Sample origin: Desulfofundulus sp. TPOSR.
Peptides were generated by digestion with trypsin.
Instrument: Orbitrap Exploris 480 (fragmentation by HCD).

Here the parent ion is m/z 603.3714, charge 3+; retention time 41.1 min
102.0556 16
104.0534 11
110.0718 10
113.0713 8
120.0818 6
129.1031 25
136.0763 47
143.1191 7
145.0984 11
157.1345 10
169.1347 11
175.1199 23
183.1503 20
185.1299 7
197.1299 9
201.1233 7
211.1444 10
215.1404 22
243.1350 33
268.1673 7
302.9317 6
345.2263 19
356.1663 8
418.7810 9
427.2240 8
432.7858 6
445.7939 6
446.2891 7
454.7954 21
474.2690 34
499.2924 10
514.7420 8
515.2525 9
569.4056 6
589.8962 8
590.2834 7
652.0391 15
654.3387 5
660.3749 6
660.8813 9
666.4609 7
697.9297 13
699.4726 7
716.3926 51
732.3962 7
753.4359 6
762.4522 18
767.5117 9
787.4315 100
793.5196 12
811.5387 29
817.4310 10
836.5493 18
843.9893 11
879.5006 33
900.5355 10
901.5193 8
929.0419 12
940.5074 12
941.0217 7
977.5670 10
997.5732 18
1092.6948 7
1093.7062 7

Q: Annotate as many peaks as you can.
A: 175.1199 = y1 +R, 345.2263 = y3 +GL, 474.2690 = y4 +E, 716.3926 = y6 +IE, 787.4315 = y7 +A, 997.5732 = y9 +PI, 499.2924 = y9^2, 243.1350 = b2 +LE, 811.5387 = b7, 454.7954 = b8^2 +P, 1092.6948 = b10 +IA, 793.5196 = b7-H2O, 445.7939 = b8-H2O^2, 446.2891 = b8-NH3^2, 215.1404 = a2, 157.1345 = int IA-CO, 183.1503 = int PI-CO, 185.1299 = int IA, 211.1444 = int PI, 102.0556 = imm E, 1093.7062 = b10 M+1

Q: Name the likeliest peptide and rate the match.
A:
1) LEIKLITPIAIEEGLR - confident

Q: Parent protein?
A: Elongation factor Tu (tuf, A0A6N7ILQ5, Desulfofundulus thermobenzoicus), residues 365 to 380 (not unique: other genes encoding it, 1).

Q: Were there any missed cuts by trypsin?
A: Total missed: 1 (after K4).

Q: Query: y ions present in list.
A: y1, y3, y4, y6, y7 and y9.

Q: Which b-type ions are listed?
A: b2, b7, b8 and b10.